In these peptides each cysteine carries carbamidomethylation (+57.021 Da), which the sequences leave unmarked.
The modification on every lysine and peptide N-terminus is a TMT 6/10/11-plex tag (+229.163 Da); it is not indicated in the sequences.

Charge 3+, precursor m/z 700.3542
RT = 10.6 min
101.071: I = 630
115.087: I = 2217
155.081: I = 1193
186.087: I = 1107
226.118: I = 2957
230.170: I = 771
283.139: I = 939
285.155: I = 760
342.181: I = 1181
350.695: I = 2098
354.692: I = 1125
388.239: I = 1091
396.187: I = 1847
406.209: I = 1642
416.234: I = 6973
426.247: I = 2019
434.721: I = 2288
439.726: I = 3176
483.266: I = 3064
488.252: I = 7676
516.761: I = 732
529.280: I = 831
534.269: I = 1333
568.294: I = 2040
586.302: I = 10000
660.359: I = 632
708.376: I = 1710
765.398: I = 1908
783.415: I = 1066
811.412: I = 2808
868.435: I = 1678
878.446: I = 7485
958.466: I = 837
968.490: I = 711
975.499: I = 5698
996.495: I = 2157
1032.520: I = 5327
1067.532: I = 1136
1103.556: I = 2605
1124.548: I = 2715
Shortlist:
1. GEP[Oxidation]GPQGQAGPP[Oxidation]GPQGPPGR, 90%
Modified residues: oxidation on P3 and oxidation on P12; Formula: C86[13C]4H140N27[15N]O30; Calculated monoisotopic mass: 2098.0395 Da; Matched intensity: 88%; Protein match: Collagen alpha-1(III) chain (Fragments) (COL3A1, P12105); Location: 368-387; Residues the ladder does not order: G1-E2, P5-Q6, P14-Q15, P17-R20
Identified fragments:
426.25,y4
483.27,y5
708.38,y7
354.69,y7^2
765.40,y8
878.45,y9
439.73,y9^2
975.50,y10
488.25,y10^2
1032.52,y11
516.76,y11^2
1103.56,y12
416.23,b2
529.28,b3
586.30,b4
811.41,b6
868.44,b7
996.50,b8
1067.53,b9
1124.55,b10
958.47,y10-NH3
568.29,b4-H2O
388.24,a2
783.42,a6
155.08,int(GP)
186.09,int(QG)
226.12,int(PQ)
283.14,int(GPQ)
396.19,int(P[Oxidation]GPQ)
534.27,int(PQGPPG)
101.07,Imm-Q
230.17,cleaved tag

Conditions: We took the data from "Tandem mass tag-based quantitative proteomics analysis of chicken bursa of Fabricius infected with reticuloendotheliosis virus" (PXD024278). The material is from Gallus gallus. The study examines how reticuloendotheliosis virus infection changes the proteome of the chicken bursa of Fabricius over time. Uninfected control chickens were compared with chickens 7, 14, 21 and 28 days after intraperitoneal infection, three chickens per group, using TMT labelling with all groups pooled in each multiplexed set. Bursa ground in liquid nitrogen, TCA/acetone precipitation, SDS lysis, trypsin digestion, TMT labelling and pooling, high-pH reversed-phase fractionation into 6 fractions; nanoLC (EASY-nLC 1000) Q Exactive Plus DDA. Sample conditions: strain: specific-pathogen-free chicken; material: bursa of Fabricius; fraction: 5. Proteins were subjected to digestion with trypsin. Acquisition: HCD on Q Exactive Plus.